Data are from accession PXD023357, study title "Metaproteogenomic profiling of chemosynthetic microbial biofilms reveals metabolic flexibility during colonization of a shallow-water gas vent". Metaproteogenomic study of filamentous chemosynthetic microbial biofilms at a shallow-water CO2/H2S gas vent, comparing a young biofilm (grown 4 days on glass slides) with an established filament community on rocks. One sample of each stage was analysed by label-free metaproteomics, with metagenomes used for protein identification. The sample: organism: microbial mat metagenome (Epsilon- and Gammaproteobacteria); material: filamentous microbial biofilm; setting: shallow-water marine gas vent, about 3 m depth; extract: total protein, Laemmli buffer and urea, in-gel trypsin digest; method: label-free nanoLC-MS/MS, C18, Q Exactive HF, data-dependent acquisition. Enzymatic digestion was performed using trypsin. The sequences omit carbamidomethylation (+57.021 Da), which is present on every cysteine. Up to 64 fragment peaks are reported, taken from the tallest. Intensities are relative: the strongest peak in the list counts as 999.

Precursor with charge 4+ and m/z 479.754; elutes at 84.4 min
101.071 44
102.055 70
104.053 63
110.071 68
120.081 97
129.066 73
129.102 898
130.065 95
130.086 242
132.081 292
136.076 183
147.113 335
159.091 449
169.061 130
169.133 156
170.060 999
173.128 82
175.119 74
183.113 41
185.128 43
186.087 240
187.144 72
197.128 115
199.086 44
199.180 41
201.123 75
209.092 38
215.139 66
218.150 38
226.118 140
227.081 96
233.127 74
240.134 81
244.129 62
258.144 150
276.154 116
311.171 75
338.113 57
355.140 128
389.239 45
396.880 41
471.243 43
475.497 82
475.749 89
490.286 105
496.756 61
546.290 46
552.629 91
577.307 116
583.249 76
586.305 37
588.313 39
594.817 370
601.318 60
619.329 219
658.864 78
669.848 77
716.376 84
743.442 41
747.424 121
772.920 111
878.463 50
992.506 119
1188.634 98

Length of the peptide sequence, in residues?
A total of 16 residues.

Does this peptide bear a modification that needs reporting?
None to report.

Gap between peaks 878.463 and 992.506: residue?
Gap of 114.043 observed, consistent with residue mass 114.043 for asparagine (N).

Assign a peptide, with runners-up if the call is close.
WGQLDKPVNMKETIEK (0.99)

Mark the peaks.
101.07 is Q immonium, 102.06 is E immonium, 104.05 is M immonium, 129.10 is y1-H2O, 130.09 is y1-NH3, 147.11 is y1, 159.09 is W immonium, 169.13 is int PV-CO, 186.09 is int GQ, 187.14 is int TI-CO, 197.13 is int PV, 215.14 is int TI, 244.13 is int DK, 258.14 is y2-H2O, 276.15 is y2, 311.17 is int PVN, 355.14 is b3-NH3, 389.24 is y3, 396.88 is y10+++, 475.50 is precursor-NH3++++, 475.75 is precursor-NH3++++ isotope, 490.29 is y4, 496.76 is y8++, 546.29 is y9++, 577.31 is y15+++, 583.25 is b5-NH3, 586.31 is y10-NH3++, 594.82 is y10++, 601.32 is y5-H2O, 619.33 is y5, 658.86 is y11++, 716.38 is y12++, 747.42 is y6, 772.92 is y13++, 878.46 is y7, 992.51 is y8, 1188.63 is y10

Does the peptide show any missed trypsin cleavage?
1 left uncut: after K11.